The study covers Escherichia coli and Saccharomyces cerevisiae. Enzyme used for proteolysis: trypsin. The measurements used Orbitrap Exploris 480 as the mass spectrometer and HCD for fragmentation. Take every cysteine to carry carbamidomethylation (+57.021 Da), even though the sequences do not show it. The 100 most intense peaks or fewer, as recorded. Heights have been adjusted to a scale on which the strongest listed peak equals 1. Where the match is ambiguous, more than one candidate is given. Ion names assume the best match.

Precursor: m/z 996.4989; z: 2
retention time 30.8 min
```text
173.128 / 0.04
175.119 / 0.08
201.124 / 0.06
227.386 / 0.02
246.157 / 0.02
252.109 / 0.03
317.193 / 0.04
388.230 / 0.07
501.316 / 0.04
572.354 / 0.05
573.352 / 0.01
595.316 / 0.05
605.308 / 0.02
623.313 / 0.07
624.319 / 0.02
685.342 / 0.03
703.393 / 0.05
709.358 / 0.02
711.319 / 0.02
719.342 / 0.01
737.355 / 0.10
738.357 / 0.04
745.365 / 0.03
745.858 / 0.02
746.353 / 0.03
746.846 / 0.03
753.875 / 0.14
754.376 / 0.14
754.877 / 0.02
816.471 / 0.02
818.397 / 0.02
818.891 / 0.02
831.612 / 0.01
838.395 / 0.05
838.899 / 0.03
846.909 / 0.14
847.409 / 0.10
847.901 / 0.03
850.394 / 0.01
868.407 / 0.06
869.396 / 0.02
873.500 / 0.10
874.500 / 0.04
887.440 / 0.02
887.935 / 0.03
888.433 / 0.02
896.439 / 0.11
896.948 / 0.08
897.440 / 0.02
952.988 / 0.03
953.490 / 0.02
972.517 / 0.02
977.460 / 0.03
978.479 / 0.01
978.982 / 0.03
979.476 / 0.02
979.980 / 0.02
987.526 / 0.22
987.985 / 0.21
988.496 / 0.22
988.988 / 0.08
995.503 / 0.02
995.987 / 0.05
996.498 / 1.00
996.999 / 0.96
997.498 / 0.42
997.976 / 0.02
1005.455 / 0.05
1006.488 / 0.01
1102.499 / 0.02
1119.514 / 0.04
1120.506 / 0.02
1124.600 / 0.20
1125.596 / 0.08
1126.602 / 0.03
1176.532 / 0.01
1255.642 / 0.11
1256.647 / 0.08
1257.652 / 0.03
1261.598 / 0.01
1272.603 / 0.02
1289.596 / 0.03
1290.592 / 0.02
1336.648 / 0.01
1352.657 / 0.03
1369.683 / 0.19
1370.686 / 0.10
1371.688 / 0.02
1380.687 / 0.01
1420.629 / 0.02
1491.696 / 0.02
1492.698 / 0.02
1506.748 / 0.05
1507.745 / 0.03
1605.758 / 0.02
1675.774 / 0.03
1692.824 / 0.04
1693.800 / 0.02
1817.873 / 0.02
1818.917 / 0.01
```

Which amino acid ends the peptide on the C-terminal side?
Arginine, symbol R.

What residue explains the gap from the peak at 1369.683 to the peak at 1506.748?
The interval measures 137.065 and matches histidine (H), residue mass 137.059.

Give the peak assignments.
175.12: y1, 246.16: y2, 317.19: y3, 388.23: y4, 501.32: y5, 572.35: y6, 703.39: y7, 816.47: y8, 873.50: y9, 987.53: y10, 1124.60: y11, 1255.64: y12, 1369.68: y13, 685.34: y13^2, 1506.75: y14, 753.88: y14^2, 818.40: y15^2, 1692.82: y16, 846.91: y16^2, 896.44: y17^2, 952.99: y18^2, 201.12: b2, 623.31: b6, 737.36: b7, 868.41: b8, 1005.46: b9, 1119.51: b10, 1176.53: b11, 1289.60: b12, 1420.63: b13, 1491.70: b14, 746.35: b14^2, 1675.77: b16, 838.40: b16^2, 1817.87: b18, 1352.66: y13-NH3, 745.37: y14-NH3^2, 887.44: y17-H2O^2, 605.31: b6-H2O, 719.34: b7-H2O, 850.39: b8-H2O, 1272.60: b12-NH3, 173.13: a2, 709.36: a7, 977.46: a9, 987.99: p-NH3^2, 996.50: p^2, 252.11: internal HN, 624.32: b6 13C, 738.36: b7 13C, 754.38: y14^2 13C, 754.88: y14^2 13C2, 838.90: b16^2 13C, 847.41: y16^2 13C, 874.50: y9 13C, 887.94: y17-H2O^2 13C, 888.43: y17-H2O^2 13C2, 896.95: y17^2 13C, 953.49: y18^2 13C, 997.00: p^2 13C, 997.50: p^2 13C2, 1125.60: y11 13C, 1126.60: y11 13C2, 1256.65: y12 13C, 1257.65: y12 13C2, 1290.59: b12 13C, 1370.69: y13 13C, 1371.69: y13 13C2, 1492.70: b14 13C, 1507.75: y14 13C

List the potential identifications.
* SLVGEHNMHNGLMAIAAAR [secure, 99%]

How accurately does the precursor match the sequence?
Theoretical m/z = 996.4987, thus error = +0.2 ppm.

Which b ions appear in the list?
b2, b6, b7, b8, b9, b10, b11, b12, b13, b14, b16 and b18.